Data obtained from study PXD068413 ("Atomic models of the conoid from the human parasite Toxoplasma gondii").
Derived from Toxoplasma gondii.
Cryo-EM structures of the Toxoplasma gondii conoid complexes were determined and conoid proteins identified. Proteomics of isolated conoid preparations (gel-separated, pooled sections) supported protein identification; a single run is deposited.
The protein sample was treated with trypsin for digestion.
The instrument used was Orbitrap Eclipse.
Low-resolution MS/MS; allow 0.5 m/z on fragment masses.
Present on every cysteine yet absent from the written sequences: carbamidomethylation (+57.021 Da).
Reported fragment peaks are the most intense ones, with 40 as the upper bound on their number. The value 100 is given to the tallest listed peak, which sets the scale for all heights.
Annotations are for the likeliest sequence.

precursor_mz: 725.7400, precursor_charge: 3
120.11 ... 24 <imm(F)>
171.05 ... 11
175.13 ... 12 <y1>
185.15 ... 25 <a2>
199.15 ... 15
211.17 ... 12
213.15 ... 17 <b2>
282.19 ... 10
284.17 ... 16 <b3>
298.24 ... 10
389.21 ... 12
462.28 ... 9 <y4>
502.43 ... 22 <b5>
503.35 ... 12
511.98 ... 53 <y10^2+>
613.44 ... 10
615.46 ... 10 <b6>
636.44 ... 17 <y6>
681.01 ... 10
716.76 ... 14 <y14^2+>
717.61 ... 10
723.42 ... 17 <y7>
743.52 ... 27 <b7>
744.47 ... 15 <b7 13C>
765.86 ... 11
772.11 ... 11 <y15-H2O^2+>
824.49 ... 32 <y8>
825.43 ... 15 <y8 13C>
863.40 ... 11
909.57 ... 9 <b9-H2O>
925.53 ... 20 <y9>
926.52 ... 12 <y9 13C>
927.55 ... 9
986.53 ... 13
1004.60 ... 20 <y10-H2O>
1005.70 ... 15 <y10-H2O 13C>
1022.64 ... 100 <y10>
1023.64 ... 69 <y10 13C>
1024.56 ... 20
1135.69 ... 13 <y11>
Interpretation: VLAAFIQPSLLPTTSSSSSLR, very strong
Formula: C97H163N25O31
Theoretical neutral mass: 2174.1947 Da
Precursor mass error: +1.6 ppm
Intensity explained: 77%
Bond coverage: 13 of 20
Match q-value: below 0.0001
Taxon: Toxoplasma gondii
Residues whose order the peaks leave open: V1-L2, A4-F5, P8-L10, S18-L20